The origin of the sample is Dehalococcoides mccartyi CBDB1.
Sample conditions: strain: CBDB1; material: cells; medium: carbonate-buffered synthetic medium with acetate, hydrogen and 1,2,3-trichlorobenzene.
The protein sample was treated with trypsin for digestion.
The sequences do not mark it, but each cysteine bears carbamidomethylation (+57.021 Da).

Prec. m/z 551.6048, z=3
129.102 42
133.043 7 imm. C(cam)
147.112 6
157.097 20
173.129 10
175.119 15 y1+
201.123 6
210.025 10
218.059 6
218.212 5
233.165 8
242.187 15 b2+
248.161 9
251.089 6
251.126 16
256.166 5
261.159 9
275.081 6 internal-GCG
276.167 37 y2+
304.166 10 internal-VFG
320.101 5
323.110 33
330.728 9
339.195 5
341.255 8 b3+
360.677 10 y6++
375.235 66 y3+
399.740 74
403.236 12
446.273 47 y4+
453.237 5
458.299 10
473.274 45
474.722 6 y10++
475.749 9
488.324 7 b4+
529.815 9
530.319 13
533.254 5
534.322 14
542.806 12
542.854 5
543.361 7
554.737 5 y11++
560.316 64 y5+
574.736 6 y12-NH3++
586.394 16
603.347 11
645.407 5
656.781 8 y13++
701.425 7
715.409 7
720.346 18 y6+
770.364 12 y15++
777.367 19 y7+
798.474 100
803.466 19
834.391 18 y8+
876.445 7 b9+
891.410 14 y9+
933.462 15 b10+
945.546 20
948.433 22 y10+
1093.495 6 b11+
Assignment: IKVFGCGGGGCNAVTR
How sure: 99%
Other candidates: none
Formula: C68H113N23O21S2
Monoisotopic mass: 1651.7923 Da
Mass error: +0.2 ppm
Intensity explained: 42%
Observed mass: 1651.793 Da